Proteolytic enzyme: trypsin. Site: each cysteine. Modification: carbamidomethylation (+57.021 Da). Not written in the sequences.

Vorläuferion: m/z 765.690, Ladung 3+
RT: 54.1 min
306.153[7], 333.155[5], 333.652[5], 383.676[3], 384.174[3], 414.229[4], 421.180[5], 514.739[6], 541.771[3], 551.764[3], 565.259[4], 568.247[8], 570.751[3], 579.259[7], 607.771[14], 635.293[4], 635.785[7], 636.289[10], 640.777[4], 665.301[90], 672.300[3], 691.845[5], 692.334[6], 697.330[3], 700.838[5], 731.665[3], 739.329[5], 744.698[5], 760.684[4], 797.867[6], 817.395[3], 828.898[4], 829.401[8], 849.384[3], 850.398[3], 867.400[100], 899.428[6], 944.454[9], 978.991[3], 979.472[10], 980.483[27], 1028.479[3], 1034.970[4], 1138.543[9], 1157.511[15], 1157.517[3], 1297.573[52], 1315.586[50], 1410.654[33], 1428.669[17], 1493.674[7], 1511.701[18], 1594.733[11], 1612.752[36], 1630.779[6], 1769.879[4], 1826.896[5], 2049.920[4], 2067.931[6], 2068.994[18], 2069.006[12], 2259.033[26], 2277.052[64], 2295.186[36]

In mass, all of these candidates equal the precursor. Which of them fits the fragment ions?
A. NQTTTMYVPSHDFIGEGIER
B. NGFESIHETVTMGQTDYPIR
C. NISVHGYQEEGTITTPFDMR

(C)
How many b and y ions match? 0 for A, 0 for B and 19 for C.

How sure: confident
Peak assignments:
867.400 y7
665.301 y5
1297.573 b12-H2O
1315.586 b12
1612.752 b15-H2O
1410.654 b13-H2O
980.483 y8
1511.701 b14-H2O
1428.669 b13
607.771 b11(2+)
1138.543 y10
568.247 y4
306.153 y2
579.259 b10(2+)
514.739 b9(2+)
1630.779 b15
2067.931 y18
899.428 b8
333.155 y5(2+)
421.180 y3
2049.920 y18-H2O
414.229 b4
570.751 b10-NH3(2+)
1157.517 b10
383.676 y6(2+)
849.384 y7-H2O
1028.479 b9